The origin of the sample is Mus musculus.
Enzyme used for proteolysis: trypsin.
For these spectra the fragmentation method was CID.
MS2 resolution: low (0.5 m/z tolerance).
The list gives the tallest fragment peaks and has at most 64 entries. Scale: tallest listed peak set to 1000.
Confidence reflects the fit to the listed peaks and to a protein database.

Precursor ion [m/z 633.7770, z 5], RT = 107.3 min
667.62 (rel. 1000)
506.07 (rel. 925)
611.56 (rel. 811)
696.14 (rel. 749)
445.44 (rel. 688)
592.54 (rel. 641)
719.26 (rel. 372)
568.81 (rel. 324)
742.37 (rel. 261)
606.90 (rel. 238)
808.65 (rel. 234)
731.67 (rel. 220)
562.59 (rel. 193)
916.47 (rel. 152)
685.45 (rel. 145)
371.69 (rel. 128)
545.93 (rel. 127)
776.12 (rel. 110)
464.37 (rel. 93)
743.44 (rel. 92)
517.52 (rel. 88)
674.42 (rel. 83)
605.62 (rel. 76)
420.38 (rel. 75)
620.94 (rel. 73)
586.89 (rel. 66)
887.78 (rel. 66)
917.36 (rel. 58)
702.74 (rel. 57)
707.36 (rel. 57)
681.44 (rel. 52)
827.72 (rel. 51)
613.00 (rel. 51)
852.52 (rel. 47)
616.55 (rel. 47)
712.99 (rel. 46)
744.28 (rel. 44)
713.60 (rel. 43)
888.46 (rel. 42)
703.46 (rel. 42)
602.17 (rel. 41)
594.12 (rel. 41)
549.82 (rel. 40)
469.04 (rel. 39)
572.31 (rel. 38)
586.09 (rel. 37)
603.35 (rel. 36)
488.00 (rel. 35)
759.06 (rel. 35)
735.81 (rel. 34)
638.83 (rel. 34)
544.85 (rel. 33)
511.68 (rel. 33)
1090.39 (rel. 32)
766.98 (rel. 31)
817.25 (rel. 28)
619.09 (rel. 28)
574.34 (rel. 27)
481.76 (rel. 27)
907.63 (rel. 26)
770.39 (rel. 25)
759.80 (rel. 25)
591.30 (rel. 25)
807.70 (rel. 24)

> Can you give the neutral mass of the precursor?
Multiplying (m/z − 1.00728) by 5 gives a neutral mass of 3163.849 Da.

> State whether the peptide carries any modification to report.
Yes, it bears a TMT 6/10/11-plex tag on the N-terminus and a TMT 6/10/11-plex tag on K29.

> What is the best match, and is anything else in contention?
(tmt)-LTAGLGPPPTAAAGLDAAGPLLPGRPQVK(tmt), probability 0.99

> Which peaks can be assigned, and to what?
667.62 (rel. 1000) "y10^2"
506.07 (rel. 925) "y7^2"
611.56 (rel. 811) "unknown"
696.14 (rel. 749) "y11^2"
445.44 (rel. 688) "unknown"
592.54 (rel. 641) "unknown"
719.26 (rel. 372) "unknown"
568.81 (rel. 324) "unknown"
742.37 (rel. 261) "b6"
606.90 (rel. 238) "y16^3"
808.65 (rel. 234) "unknown"
731.67 (rel. 220) "y12^2"
562.59 (rel. 193) "y8^2"
916.47 (rel. 152) "b19^2"
685.45 (rel. 145) "b5"
371.69 (rel. 128) "b6^2"
545.93 (rel. 127) "unknown"
776.12 (rel. 110) "y22^3"
464.37 (rel. 93) "unknown"
743.44 (rel. 92) "b6 13C"
517.52 (rel. 88) "b9^2"
674.42 (rel. 83) "b13^2"
605.62 (rel. 76) "unknown"
420.38 (rel. 75) "unknown"
620.94 (rel. 73) "unknown"
586.89 (rel. 66) "unknown"
887.78 (rel. 66) "unknown"
917.36 (rel. 58) "unknown"
702.74 (rel. 57) "unknown"
707.36 (rel. 57) "unknown"
681.44 (rel. 52) "unknown"
827.72 (rel. 51) "unknown"
613.00 (rel. 51) "unknown"
852.52 (rel. 47) "unknown"
616.55 (rel. 47) "unknown"
712.99 (rel. 46) "unknown"
744.28 (rel. 44) "unknown"
713.60 (rel. 43) "unknown"
888.46 (rel. 42) "unknown"
703.46 (rel. 42) "unknown"
602.17 (rel. 41) "unknown"
594.12 (rel. 41) "unknown"
549.82 (rel. 40) "unknown"
469.04 (rel. 39) "unknown"
572.31 (rel. 38) "b4"
586.09 (rel. 37) "unknown"
603.35 (rel. 36) "unknown"
488.00 (rel. 35) "unknown"
759.06 (rel. 35) "unknown"
735.81 (rel. 34) "unknown"
638.83 (rel. 34) "unknown"
544.85 (rel. 33) "unknown"
511.68 (rel. 33) "unknown"
1090.39 (rel. 32) "unknown"
766.98 (rel. 31) "unknown"
817.25 (rel. 28) "unknown"
619.09 (rel. 28) "unknown"
574.34 (rel. 27) "unknown"
481.76 (rel. 27) "unknown"
907.63 (rel. 26) "unknown"
770.39 (rel. 25) "unknown"
759.80 (rel. 25) "unknown"
591.30 (rel. 25) "unknown"
807.70 (rel. 24) "unknown"

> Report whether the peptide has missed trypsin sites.
No.

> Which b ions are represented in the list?
b4, b5, b6, b9, b13 and b19.

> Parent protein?
Carboxypeptidase D (Cpd, O89001), residues 104 to 132.

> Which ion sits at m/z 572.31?
At m/z 572.31: b4, corresponding to the first 4 residues (LTAG), charge 1+.